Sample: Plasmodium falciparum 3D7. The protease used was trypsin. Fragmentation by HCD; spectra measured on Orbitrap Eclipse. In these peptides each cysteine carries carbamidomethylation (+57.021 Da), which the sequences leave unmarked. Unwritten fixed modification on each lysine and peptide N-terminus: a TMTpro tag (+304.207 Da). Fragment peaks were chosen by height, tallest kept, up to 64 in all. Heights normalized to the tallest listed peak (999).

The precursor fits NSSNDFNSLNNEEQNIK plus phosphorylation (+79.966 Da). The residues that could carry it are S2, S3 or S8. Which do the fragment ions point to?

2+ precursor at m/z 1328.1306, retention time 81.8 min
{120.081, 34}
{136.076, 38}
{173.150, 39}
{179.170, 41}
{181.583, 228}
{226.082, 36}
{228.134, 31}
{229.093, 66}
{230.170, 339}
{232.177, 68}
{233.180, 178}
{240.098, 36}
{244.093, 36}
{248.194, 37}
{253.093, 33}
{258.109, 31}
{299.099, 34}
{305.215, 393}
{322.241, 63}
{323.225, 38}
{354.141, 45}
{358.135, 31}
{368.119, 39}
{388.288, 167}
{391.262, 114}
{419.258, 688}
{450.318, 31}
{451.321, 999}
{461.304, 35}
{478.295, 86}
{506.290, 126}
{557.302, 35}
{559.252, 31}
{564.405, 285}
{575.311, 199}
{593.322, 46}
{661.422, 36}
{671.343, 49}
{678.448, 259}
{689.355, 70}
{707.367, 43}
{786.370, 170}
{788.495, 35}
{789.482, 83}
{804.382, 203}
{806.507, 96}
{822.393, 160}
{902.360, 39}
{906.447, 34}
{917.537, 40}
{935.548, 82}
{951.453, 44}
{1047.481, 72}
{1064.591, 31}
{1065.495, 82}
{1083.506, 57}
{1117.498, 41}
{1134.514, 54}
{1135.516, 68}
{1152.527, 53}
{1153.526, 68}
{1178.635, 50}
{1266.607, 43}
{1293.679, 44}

Judged by b3 at 593.322, b5 at 822.393 and b7 at 1083.506, the fit is to S8 and not to S3. For b2 at 506.290, b5 at 822.393 and b7 at 1083.506, S8 gives a match and placement on S2 gives none. The residue carrying it is S8: NSSNDFNS(+79.97)LNNEEQNIK.

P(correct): 0.95
Other contenders: NSS(+79.97)NDFNSLNNEEQNIK (prob. 0.05)
Peaks accounted for under the best match: 451.32 -> y1 | 419.26 -> b1 | 305.22 -> whole tag | 564.41 -> y2 | 678.45 -> y3 | 804.38 -> b5-H2O | 575.31 -> b3-H2O | 822.39 -> b5 | 506.29 -> b2 | 391.26 -> a1 | 806.51 -> y4 | 478.30 -> a2 | 789.48 -> y4-NH3 | 1065.50 -> b7-H2O | 935.55 -> y5 | 689.36 -> b4-H2O | 1153.53 -> b8-H3PO4 isotope | 229.09 -> internal NN | 1083.51 -> b7 | 1152.53 -> b8-H3PO4 | 1178.64 -> y7 | 593.32 -> b3 | 951.45 -> b6-H2O | 707.37 -> b4 | 917.54 -> y5-H2O | 244.09 -> internal NE | 226.08 -> internal NE-H2O | 661.42 -> y3-NH3 | 240.10 -> internal EQ-H2O | 788.50 -> y4-H2O | 120.08 -> Imm-F | 258.11 -> internal EQ | 358.14 -> internal NNE | 1064.59 -> y6 | 228.13 -> internal LN